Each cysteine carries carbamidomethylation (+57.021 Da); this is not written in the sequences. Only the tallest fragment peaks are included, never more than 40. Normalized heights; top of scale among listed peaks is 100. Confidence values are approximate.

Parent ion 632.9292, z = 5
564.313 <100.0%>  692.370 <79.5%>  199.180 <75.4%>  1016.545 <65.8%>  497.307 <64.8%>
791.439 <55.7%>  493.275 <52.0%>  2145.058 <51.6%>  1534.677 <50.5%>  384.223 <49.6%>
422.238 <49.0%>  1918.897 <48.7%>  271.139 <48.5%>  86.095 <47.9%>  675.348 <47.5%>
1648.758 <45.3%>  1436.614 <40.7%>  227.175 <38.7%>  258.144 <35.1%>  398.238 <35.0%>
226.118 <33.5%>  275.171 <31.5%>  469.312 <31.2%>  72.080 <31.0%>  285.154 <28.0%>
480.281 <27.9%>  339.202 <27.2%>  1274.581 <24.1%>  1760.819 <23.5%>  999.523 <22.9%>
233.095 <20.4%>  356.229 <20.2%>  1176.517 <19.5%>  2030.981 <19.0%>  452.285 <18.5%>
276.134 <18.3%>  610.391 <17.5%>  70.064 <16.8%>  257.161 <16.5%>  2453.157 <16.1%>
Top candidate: LLGNVLVCVLAHHFGHDFN[Deamidated]PQVQAAFQK
Confidence: 55%
Also possible: LLGNVLVCVLAHHFGHDFNPQVQAAFQK with an M+1 precursor, probability 15%; something unlisted, probability 30%
Peak labels (top candidate):
564.313 <100.0%> [y5]  692.370 <79.5%> [y6]  199.180 <75.4%> [a2]  1016.545 <65.8%> [y9]  497.307 <64.8%> [b5]
791.439 <55.7%> [y7]  493.275 <52.0%> [y4]  2145.058 <51.6%> [b19]  1534.677 <50.5%> [?]  384.223 <49.6%> [internal LGNV]
422.238 <49.0%> [y3]  1918.897 <48.7%> [?]  271.139 <48.5%> [internal GNV]  86.095 <47.9%> [immonium L/I]  675.348 <47.5%> [y6-17]
1648.758 <45.3%> [?]  1436.614 <40.7%> [?]  227.175 <38.7%> [b2]  258.144 <35.1%> [y2-17]  398.238 <35.0%> [b4]
226.118 <33.5%> [internal PQ]  275.171 <31.5%> [y2]  469.312 <31.2%> [a5]  72.080 <31.0%> [immonium V]  285.154 <28.0%> [internal LGN]
480.281 <27.9%> [b5-17]  339.202 <27.2%> [?]  1274.581 <24.1%> [?]  1760.819 <23.5%> [?]  999.523 <22.9%> [y9-17]
233.095 <20.4%> [?]  356.229 <20.2%> [?]  1176.517 <19.5%> [?]  2030.981 <19.0%> [?]  452.285 <18.5%> [?]
276.134 <18.3%> [internal FQ]  610.391 <17.5%> [b6]  70.064 <16.8%> [immonium P]  257.161 <16.5%> [y2-18]  2453.157 <16.1%> [?]

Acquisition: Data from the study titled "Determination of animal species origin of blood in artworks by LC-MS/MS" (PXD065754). The sample: extract: tryptic peptide digest. Proteolytic enzyme: trypsin. The peptides were measured on timsTOF HT.